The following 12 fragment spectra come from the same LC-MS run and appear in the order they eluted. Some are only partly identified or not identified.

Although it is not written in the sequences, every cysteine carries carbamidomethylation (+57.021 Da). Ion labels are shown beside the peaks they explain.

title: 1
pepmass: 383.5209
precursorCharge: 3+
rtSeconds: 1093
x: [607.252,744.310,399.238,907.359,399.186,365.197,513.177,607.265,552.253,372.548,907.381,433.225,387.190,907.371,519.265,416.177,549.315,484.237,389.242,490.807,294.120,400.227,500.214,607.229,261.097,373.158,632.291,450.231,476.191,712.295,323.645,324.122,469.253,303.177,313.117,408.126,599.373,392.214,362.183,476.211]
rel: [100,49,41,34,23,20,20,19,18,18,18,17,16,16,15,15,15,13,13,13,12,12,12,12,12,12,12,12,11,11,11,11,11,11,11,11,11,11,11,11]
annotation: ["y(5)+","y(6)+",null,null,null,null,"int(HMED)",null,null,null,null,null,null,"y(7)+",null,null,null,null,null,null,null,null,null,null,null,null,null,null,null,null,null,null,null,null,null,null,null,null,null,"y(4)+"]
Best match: IKYHMEDGR (near certain, 98%)
Modified residues: none | Theoretical neutral mass: 1147.5444 Da | Error: -3.1 ppm | Matched intensity: 27% | Bond coverage: 4 of 8

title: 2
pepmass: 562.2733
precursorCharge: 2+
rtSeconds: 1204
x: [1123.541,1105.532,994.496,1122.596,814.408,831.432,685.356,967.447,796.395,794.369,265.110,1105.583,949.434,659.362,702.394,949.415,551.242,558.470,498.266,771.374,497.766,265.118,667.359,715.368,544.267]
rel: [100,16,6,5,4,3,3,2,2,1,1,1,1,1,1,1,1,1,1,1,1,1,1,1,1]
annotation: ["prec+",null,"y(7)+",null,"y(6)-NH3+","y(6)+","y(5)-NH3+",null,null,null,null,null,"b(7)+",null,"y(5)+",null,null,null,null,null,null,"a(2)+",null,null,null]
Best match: EYEEELRR (very likely, 90%)
Modified residues: none | Theoretical neutral mass: 1122.5306 Da | Error: +1.3 ppm | Matched intensity: 75% | Bond coverage: 4 of 7 | Taxon: Chryseobacterium nematophagum

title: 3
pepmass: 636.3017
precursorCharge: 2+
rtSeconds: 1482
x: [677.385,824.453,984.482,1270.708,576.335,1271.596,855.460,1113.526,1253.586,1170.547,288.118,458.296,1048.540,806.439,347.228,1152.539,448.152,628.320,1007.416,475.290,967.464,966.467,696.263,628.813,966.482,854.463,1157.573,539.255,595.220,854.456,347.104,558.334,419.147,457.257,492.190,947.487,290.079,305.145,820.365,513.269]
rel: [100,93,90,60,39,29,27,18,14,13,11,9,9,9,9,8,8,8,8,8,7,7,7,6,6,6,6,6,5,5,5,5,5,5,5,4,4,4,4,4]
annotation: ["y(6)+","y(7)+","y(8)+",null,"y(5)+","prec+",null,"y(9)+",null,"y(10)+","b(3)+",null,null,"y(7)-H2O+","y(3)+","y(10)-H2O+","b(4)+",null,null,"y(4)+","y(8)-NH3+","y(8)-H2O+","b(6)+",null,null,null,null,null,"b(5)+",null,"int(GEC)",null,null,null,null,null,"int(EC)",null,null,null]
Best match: TGECFTTQTVK (near certain, 99%)
Modified residues: only the fixed ones | Theoretical neutral mass: 1270.5864 Da | Error: +2.0 ppm | Matched intensity: 70% | Bond coverage: 8 of 10

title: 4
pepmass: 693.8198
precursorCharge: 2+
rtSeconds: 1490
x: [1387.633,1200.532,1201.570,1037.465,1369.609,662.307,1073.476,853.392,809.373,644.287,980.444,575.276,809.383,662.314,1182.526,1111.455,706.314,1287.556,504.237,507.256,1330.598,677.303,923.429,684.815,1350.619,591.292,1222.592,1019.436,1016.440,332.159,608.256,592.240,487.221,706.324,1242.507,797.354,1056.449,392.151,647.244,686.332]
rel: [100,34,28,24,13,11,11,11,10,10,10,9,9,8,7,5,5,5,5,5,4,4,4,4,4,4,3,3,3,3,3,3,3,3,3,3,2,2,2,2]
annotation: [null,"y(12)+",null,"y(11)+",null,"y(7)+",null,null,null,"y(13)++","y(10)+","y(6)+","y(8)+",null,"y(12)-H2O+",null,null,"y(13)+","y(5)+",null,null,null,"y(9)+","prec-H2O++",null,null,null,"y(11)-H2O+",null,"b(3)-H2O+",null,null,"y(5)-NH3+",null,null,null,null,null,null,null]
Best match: VSYGGNFSANGEGK (near certain, 99%)
Modified residues: none | Theoretical neutral mass: 1385.6212 Da | Error: +2.8 ppm | Matched intensity: 37% | Bond coverage: 9 of 13

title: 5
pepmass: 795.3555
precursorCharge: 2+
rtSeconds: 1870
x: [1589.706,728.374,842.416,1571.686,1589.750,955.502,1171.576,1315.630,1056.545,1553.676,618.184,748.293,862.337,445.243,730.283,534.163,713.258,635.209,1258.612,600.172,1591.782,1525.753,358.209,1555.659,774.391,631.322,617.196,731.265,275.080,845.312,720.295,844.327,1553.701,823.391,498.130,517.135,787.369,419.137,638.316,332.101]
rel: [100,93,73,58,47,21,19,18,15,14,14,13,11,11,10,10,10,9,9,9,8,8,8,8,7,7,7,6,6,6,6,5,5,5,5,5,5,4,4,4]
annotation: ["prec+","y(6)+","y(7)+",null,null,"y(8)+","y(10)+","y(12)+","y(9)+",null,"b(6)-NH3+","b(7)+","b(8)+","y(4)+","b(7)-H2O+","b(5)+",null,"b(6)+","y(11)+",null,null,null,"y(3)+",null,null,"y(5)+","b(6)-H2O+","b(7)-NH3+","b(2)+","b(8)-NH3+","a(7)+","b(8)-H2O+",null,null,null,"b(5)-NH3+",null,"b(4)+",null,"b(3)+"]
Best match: CNGSDTINPWSNPK (near certain, 99%)
Modified residues: only the fixed ones | Theoretical neutral mass: 1588.6940 Da | Error: +1.5 ppm | Matched intensity: 72% | Bond coverage: 10 of 13

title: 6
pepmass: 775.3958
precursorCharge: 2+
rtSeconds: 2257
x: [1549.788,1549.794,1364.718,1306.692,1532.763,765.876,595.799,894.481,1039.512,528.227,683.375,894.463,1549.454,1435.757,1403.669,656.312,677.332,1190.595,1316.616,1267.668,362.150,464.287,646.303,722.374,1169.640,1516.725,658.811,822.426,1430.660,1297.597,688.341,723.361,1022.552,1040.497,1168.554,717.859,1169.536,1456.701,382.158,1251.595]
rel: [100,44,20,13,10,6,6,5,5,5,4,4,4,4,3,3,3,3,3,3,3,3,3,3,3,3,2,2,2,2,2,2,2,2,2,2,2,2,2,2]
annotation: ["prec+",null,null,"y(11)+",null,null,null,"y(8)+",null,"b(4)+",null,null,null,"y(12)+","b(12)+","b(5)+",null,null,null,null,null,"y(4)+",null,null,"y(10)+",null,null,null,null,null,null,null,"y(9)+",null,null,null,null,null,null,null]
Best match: NEHFKPAFDFGLK (very likely, 90%)
Modified residues: none | Theoretical neutral mass: 1548.7725 Da | Error: +2.9 ppm | Matched intensity: 48% | Bond coverage: 7 of 12

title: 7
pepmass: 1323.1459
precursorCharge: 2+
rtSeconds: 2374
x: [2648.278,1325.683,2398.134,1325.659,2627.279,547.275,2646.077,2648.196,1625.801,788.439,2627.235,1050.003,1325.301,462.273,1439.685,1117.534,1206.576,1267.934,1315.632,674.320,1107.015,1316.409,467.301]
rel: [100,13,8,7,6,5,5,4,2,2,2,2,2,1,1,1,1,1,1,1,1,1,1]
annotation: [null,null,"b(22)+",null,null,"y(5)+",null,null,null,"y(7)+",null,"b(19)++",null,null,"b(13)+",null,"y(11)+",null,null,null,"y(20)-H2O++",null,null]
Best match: VSVEMYDMSGKLVSSEDKISPDTK (toss-up, 60%); alternatively something else (toss-up, 40%)

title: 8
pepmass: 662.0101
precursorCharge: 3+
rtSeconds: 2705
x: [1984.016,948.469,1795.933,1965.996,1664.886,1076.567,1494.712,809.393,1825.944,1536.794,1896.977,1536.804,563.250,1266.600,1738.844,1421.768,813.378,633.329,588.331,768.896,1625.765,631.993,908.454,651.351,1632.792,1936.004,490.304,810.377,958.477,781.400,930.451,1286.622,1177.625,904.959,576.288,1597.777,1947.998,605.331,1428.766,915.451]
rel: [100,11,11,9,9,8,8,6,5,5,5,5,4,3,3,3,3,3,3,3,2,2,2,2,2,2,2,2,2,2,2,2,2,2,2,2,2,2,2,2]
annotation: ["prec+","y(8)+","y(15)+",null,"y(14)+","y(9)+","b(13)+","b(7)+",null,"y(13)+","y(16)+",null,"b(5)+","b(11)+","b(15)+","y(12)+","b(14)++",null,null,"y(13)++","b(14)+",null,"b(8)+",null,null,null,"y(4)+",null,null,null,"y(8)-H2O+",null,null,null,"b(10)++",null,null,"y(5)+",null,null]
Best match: STMKDVFVKDDIDMLVK (near certain, 99%)
Modified residues: none | Theoretical neutral mass: 1983.0057 Da | Error: +1.4 ppm | Matched intensity: 79% | Bond coverage: 14 of 16

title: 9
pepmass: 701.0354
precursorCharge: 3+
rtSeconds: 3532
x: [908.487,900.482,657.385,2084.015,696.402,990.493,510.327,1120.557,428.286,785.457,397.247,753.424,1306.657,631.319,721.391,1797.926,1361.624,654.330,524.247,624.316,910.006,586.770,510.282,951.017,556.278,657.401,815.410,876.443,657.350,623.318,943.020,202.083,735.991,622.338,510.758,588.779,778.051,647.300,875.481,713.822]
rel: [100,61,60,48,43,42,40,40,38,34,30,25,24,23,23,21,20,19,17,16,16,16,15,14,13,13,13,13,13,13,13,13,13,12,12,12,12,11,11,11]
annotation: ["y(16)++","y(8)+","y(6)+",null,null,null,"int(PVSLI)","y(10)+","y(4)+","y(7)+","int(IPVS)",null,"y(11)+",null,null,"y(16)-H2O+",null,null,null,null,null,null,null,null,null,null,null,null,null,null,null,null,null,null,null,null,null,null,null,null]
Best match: DGIPVSLIWGYDQTQPIAK (very likely, 90%)
Modified residues: none | Theoretical neutral mass: 2100.0892 Da | Error: -2.3 ppm | Matched intensity: 46% | Bond coverage: 7 of 18 | Taxon: Chryseobacterium nematophagum

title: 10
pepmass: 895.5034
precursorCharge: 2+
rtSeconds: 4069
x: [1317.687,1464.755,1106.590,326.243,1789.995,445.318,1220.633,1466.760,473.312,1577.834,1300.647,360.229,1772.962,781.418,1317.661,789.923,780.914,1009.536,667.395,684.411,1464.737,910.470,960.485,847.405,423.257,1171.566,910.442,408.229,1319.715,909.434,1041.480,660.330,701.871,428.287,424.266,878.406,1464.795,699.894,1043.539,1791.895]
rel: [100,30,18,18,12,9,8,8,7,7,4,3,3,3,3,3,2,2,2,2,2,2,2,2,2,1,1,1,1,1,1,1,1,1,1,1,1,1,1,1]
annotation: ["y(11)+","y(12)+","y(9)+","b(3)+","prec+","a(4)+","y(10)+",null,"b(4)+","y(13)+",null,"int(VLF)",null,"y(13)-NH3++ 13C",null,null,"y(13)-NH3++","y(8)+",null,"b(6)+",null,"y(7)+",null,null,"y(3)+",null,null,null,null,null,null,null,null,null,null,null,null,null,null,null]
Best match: IVLFPNPVENMLYIK (near certain, 99%)
Modified residues: none | Theoretical neutral mass: 1788.9848 Da | Error: +4.1 ppm | Matched intensity: 82% | Bond coverage: 8 of 14

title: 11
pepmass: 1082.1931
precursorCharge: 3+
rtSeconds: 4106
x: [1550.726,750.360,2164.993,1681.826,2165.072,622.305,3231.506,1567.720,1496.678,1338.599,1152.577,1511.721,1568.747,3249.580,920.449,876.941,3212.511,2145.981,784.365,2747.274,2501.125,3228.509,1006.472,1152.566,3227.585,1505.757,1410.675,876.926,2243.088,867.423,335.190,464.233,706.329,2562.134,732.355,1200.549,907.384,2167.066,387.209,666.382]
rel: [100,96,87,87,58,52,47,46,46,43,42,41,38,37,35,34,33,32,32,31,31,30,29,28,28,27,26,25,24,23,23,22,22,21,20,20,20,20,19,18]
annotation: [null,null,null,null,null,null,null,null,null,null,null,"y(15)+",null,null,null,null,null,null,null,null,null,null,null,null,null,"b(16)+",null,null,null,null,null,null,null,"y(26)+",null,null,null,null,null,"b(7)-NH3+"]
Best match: LANSIAISSAANSSAFIDASSDPSYNATTNVGK (toss-up, 60%); alternatively something else (toss-up, 40%)

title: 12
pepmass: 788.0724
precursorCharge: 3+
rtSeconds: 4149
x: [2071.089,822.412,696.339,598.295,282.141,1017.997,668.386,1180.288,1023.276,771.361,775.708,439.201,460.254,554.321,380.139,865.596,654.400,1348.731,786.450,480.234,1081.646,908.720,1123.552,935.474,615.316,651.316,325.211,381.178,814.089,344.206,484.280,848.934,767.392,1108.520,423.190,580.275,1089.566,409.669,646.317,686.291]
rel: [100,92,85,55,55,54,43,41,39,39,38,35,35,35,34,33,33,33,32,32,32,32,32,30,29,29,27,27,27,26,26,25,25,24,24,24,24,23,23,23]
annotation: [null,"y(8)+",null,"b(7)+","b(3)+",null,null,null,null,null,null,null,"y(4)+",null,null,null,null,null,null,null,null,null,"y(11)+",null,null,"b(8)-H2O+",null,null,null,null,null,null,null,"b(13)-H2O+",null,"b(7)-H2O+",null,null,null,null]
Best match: (-17.03)-QLGGSATAGLEASISTLAGSFDAVR (toss-up, 60%); alternatively something else (toss-up, 40%)

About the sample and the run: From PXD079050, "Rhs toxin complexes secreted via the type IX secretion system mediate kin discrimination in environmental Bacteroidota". Organism of origin: Chryseobacterium nematophagum. Overnight culture supernatants were filtered and proteins precipitated with TCA, then digested with trypsin by FASP. Peptides were run by nanoLC on a C18 Aurora column coupled to a timsTOF HT in DDA-PASEF mode. Digest: trypsin. Mass spectrometer used: timsTOF HT.